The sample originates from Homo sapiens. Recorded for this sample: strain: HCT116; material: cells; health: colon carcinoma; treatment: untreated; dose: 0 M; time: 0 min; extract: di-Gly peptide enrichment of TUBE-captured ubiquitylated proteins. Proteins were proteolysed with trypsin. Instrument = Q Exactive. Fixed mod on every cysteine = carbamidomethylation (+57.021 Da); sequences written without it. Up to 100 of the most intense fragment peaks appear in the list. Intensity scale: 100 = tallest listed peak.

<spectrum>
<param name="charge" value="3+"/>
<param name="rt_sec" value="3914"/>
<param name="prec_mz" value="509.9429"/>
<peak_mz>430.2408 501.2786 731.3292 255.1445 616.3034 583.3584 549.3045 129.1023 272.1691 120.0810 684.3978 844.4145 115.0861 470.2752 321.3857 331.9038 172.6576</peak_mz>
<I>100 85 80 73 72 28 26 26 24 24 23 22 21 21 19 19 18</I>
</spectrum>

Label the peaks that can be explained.
272.17 [y2], 430.24 [y4], 501.28 [y5], 616.30 [y6], 731.33 [y7], 844.41 [y8], 470.28 [b3], 583.36 [b4], 684.40 [b5], 255.14 [y2-NH3]

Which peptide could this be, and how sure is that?
LK(gg)NITLDDASAPR
Est. probability: 0.99